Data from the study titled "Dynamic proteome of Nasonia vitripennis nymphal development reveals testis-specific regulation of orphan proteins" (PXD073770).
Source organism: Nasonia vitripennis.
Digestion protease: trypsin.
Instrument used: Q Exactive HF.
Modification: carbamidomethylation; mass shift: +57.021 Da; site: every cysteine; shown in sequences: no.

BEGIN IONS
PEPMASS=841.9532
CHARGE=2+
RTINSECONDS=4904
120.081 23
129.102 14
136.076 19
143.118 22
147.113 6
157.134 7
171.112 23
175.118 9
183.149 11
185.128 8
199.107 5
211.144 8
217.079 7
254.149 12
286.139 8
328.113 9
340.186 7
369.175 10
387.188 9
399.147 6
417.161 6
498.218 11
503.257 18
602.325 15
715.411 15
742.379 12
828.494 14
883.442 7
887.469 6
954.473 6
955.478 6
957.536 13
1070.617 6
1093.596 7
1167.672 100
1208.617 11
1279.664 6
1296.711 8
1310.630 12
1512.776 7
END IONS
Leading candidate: AVDTEPLELLVAQER
Match probability: 99%
Mods: none; Molecular formula: C73H123N19O26; Monoisotopic mass: 1681.8887 Da; Precursor error: +1.9 ppm; Backbone bonds with an ion: 11 of 14; Protein match: EGF-like domain-containing protein (A0A7M7PZD4); Location: 416-430; Taxon: Nasonia vitripennis; Precursor neutral mass: 1681.892 Da
What each peak is: [(1167.672, "y10"), (171.112, "b2"), (143.118, "a2"), (503.257, "y4"), (715.411, "y6"), (602.325, "y5"), (828.494, "y7"), (957.536, "y8"), (498.218, "b5-H2O"), (183.149, "internal-PL-CO"), (369.175, "b4-H2O"), (175.118, "y1"), (387.188, "b4"), (286.139, "b3"), (1296.711, "y11"), (211.144, "internal-PL"), (340.186, "internal-EPL"), (1512.776, "y13"), (1070.617, "y9")]